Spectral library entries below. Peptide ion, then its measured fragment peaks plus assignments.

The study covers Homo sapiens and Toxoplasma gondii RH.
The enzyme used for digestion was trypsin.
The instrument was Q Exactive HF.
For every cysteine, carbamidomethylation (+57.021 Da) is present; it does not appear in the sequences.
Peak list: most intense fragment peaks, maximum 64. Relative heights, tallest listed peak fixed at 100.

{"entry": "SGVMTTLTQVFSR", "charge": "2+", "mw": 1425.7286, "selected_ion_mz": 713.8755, "mz_values": [110.072, 120.081, 129.103, 136.076, 147.113, 175.120, 183.150, 199.108, 201.124, 244.130, 262.152, 299.171, 341.144, 409.221, 454.229, 508.291, 541.245, 543.316, 552.741, 564.280, 583.309, 636.347, 643.317, 645.772, 649.311, 654.346, 661.377, 679.310, 684.296, 686.340, 691.331, 693.364, 695.317, 697.329, 705.328, 719.382, 725.370, 737.397, 748.056, 752.349, 773.395, 792.401, 848.430, 850.481, 861.457, 893.378, 897.490, 907.474, 933.490, 951.529, 965.478, 967.422, 1008.552, 1016.565, 1034.560, 1052.576, 1165.598, 1183.617], "intensity_values": [1, 3, 2, 2, 1, 2, 1, 2, 1, 7, 1, 1, 1, 4, 3, 5, 1, 1, 1, 1, 1, 7, 1, 3, 1, 2, 1, 2, 2, 1, 2, 2, 6, 3, 2, 3, 2, 42, 2, 3, 2, 2, 3, 32, 2, 2, 2, 6, 2, 71, 4, 5, 3, 3, 3, 100, 10, 55], "annotation": ["", "imm. F", "", "", "", "y1", "", "", "", "b3", "y2", "", "", "y3", "", "y4", "", "", "", "", "y10-18^2+", "y5", "", "", "", "", "", "", "", "", "", "", "", "", "", "y6-18", "", "y6", "", "", "b8-18", "", "", "y7", "", "", "", "", "", "y8", "", "", "", "", "y9-18", "y9", "b11", "y10"]}
P(correct): 99%

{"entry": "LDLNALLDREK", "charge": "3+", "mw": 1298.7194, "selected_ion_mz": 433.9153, "mz_values": [110.072, 120.081, 129.102, 136.076, 143.118, 147.113, 155.070, 158.093, 159.088, 162.092, 175.119, 183.113, 196.144, 201.124, 208.953, 210.950, 218.150, 229.118, 233.165, 261.160, 275.177, 282.115, 288.204, 294.182, 299.172, 304.165, 321.181, 331.234, 343.162, 359.241, 377.217, 389.177, 395.196, 414.202, 417.234, 419.240, 421.258, 430.304, 448.253, 457.248, 472.325, 486.268, 502.299, 510.309, 529.275, 532.334, 534.343, 547.285, 575.321, 604.299, 607.342, 611.327, 642.350, 645.413, 657.377, 660.369, 681.393, 698.379, 753.425, 755.430, 767.413, 773.453, 844.483, 958.534], "intensity_values": [5, 15, 5, 7, 4, 5, 10, 4, 7, 4, 13, 5, 9, 17, 4, 6, 5, 8, 7, 6, 13, 8, 4, 5, 8, 3, 6, 5, 5, 4, 43, 4, 4, 8, 4, 6, 13, 6, 6, 6, 9, 5, 5, 5, 9, 7, 21, 33, 6, 10, 6, 8, 10, 27, 15, 100, 26, 16, 59, 15, 9, 84, 66, 39], "annotation": ["", "", "y1-18", "", "", "y1", "", "", "", "", "", "", "", "a2", "", "", "", "b2", "", "", "", "", "", "", "LNA internal", "", "", "", "DLN internal", "", "", "", "", "DLNA internal", "", "", "", "", "", "", "", "", "", "", "y4-18", "", "", "y4", "", "", "", "", "", "", "", "y5", "", "", "", "", "", "y6", "y7", "y8"]}
P(correct): 99%

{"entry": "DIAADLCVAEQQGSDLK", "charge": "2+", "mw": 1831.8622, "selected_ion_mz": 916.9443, "mz_values": [129.103, 201.124, 204.135, 216.135, 229.116, 284.124, 300.156, 319.162, 335.194, 341.144, 355.160, 358.161, 361.187, 371.193, 379.199, 390.199, 408.139, 425.182, 469.244, 475.218, 482.261, 487.252, 494.225, 519.280, 521.221, 538.265, 540.276, 553.296, 558.290, 584.299, 599.301, 605.261, 623.275, 628.338, 630.317, 640.335, 647.335, 668.293, 671.367, 682.348, 701.309, 708.351, 718.327, 736.357, 758.367, 775.393, 779.370, 785.412, 788.412, 791.399, 819.402, 883.411, 886.426, 895.420, 898.464, 904.437, 932.439, 948.472, 975.475, 1074.534, 1095.547, 1234.568, 1347.641, 1462.671], "intensity_values": [8, 6, 5, 5, 5, 4, 7, 8, 4, 4, 3, 3, 4, 3, 7, 5, 6, 5, 14, 3, 5, 100, 5, 10, 3, 6, 4, 5, 26, 9, 3, 5, 10, 9, 9, 13, 5, 4, 10, 3, 3, 7, 5, 15, 15, 7, 4, 12, 5, 4, 4, 11, 10, 7, 8, 26, 12, 30, 48, 30, 37, 36, 22, 27], "annotation": ["y1-18", "a2", "", "", "b2", "", "b3", "", "", "", "", "", "", "b4", "", "", "", "", "", "", "", "", "", "y5", "", "", "", "", "", "", "b6", "", "", "", "y6-17", "", "y6", "", "", "", "", "", "", "", "y7-17", "y7", "", "", "", "", "", "", "y8-18", "", "", "y8", "", "", "y9", "y10", "", "y11", "y12", "y13"]}
P(correct): 99%

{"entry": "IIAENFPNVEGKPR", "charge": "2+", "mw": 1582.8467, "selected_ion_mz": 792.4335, "mz_values": [129.103, 175.119, 199.181, 227.176, 232.140, 244.093, 272.171, 315.130, 325.150, 343.162, 345.224, 417.178, 432.162, 448.751, 454.188, 457.290, 462.194, 472.202, 482.287, 495.288, 522.279, 530.257, 547.278, 558.247, 562.276, 575.279, 586.334, 612.287, 625.323, 643.331, 658.388, 663.307, 677.303, 685.385, 688.360, 691.352, 728.364, 737.388, 745.357, 756.823, 772.426, 774.325, 782.400, 799.421, 802.422, 818.347, 825.409, 828.405, 879.450, 883.447, 896.495, 900.494, 903.478, 911.500, 963.484, 1013.578, 1025.473, 1043.560, 1083.547, 1112.634, 1140.541, 1157.607, 1286.634, 1357.685], "intensity_values": [1, 2, 3, 3, 2, 2, 2, 2, 2, 2, 3, 1, 1, 2, 2, 5, 1, 4, 4, 1, 2, 1, 2, 1, 16, 2, 3, 1, 2, 2, 9, 1, 8, 2, 1, 3, 3, 1, 1, 2, 14, 5, 3, 3, 2, 3, 3, 2, 5, 4, 100, 23, 3, 4, 3, 38, 3, 22, 5, 16, 7, 34, 16, 54], "annotation": ["", "y1", "a2", "b2", "", "EN internal", "y2", "AEN internal", "NVE-18 internal", "NVE internal", "", "", "", "y8^2+", "", "y4", "", "", "", "", "y9^2+", "", "", "", "", "", "y5", "", "", "", "", "", "", "", "b6", "", "", "", "", "", "", "", "", "", "", "", "", "", "", "", "y8", "", "", "", "", "", "", "y9", "", "", "", "y10", "", "y12"]}
P(correct): 99%

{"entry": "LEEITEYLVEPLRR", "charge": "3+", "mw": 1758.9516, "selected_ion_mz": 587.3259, "mz_values": [120.081, 129.103, 175.120, 215.139, 227.176, 243.134, 266.150, 294.146, 300.156, 312.156, 317.219, 330.167, 355.198, 372.177, 383.194, 385.244, 400.218, 413.240, 428.251, 437.208, 441.780, 446.261, 496.278, 512.308, 523.320, 523.817, 526.322, 529.274, 541.359, 545.331, 578.825, 597.361, 638.359, 653.371, 658.415, 670.405, 680.319, 694.900, 728.341, 750.411, 752.434, 759.422, 769.464, 771.500, 806.435, 814.935, 815.432, 820.446, 823.942, 830.386, 842.537, 844.408, 847.502, 865.531, 882.549, 915.501, 928.435, 945.549, 955.616, 1028.588, 1042.639, 1045.609, 1062.651, 1075.503], "intensity_values": [4, 3, 4, 10, 3, 6, 3, 4, 3, 13, 4, 2, 3, 4, 10, 2, 2, 6, 2, 2, 4, 8, 4, 4, 8, 14, 4, 4, 8, 22, 3, 5, 50, 6, 45, 3, 2, 38, 3, 23, 9, 100, 7, 47, 3, 9, 11, 4, 53, 3, 45, 6, 3, 5, 4, 3, 17, 12, 11, 8, 4, 6, 5, 9], "annotation": ["", "", "y1", "a2", "", "b2", "", "", "", "", "", "", "", "b3", "", "", "", "", "", "", "y7^2+", "", "", "", "", "", "", "", "y4", "", "y9-18^2+", "", "y10^2+", "y5-17", "", "y5", "", "y11^2+", "", "y12-18^2+", "", "y12^2+", "y6", "", "", "y13-18^2+", "y13-17^2+", "", "y13^2+", "", "", "", "", "y7-17", "y7", "", "", "", "", "y8-17", "", "y8", "", ""]}
P(correct): 99%

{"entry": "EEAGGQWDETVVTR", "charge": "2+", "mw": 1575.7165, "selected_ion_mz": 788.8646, "mz_values": [129.103, 175.119, 213.088, 231.098, 241.082, 259.093, 276.167, 284.125, 302.138, 312.120, 314.147, 339.168, 357.217, 369.139, 375.237, 426.163, 443.188, 474.306, 493.729, 502.248, 554.228, 558.278, 575.354, 651.314, 685.399, 704.398, 730.363, 740.304, 755.392, 771.406, 773.380, 778.387, 794.398, 802.412, 819.423, 825.406, 836.422, 887.442, 898.469, 912.531, 916.475, 922.442, 934.437, 942.473, 954.443, 961.503, 986.448, 999.523, 1005.503, 1009.473, 1022.518, 1025.617, 1063.518, 1073.479, 1080.515, 1116.548, 1121.584, 1133.561, 1144.523, 1190.587, 1211.557, 1247.605, 1318.645, 1349.699], "intensity_values": [2, 4, 2, 3, 2, 2, 4, 3, 2, 4, 2, 2, 2, 3, 7, 3, 2, 5, 2, 2, 2, 3, 11, 2, 6, 28, 5, 2, 2, 13, 2, 2, 3, 5, 55, 2, 2, 2, 3, 2, 4, 31, 2, 4, 2, 2, 23, 3, 100, 28, 7, 8, 3, 16, 30, 11, 9, 19, 13, 29, 10, 54, 32, 6], "annotation": ["", "y1", "", "a2", "b2-18", "b2", "y2", "", "a3", "b3-18", "AGGQ internal", "", "", "b4-18", "y3", "b5-18", "", "y4", "", "", "b6-18", "y9-18^2+", "y5", "y12-17^2+", "", "y6", "", "b7-18", "", "", "", "", "", "", "y7", "", "", "", "", "", "", "", "", "", "", "", "", "", "y8", "", "", "", "", "", "", "", "", "y9", "", "y10", "", "y11", "y12", ""]}
P(correct): 99%